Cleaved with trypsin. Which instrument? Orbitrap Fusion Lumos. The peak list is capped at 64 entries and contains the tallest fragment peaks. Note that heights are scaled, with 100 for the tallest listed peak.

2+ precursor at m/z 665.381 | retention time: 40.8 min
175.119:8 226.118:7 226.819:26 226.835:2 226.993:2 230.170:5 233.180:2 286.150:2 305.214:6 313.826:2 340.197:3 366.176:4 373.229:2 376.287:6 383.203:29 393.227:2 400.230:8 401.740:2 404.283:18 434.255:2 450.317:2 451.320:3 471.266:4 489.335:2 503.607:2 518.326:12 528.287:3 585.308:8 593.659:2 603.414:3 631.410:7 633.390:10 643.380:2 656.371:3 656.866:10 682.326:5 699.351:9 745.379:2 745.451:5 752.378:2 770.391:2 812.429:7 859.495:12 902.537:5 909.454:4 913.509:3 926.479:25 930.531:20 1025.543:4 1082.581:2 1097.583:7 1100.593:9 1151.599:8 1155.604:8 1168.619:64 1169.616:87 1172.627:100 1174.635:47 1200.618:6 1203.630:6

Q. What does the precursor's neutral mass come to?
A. Using (m/z − 1.00728) × 2, the mass is 1328.747 Da.

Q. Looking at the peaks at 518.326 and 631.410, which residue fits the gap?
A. The spacing comes out at 113.084. That corresponds to leucine or isoleucine (L/I), residue mass 113.084.

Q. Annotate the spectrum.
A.
* 175.119 = y1
* 400.230 = y3
* 471.266 = y4
* 528.287 = y5
* 585.308 = y6
* 699.351 = y7
* 812.429 = y8
* 926.479 = y9
* 404.283 = b1
* 518.326 = b2
* 631.410 = b3
* 745.451 = b4
* 859.495 = b6
* 930.531 = b7
* 286.150 = y2-NH3
* 383.203 = y3-NH3
* 682.326 = y7-NH3
* 909.454 = y9-NH3
* 913.509 = b7-NH3
* 376.287 = a1
* 603.414 = a3
* 902.537 = a7
* 656.371 = prec-H2O++
* 656.866 = prec-NH3++
* 226.118 = internal GAP
* 305.214 = cleaved tag

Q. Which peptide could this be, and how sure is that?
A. [TMTpro]-VNINGGAPQR
Confidence: 0.99

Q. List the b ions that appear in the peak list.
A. b1, b2, b3, b4, b6 and b7.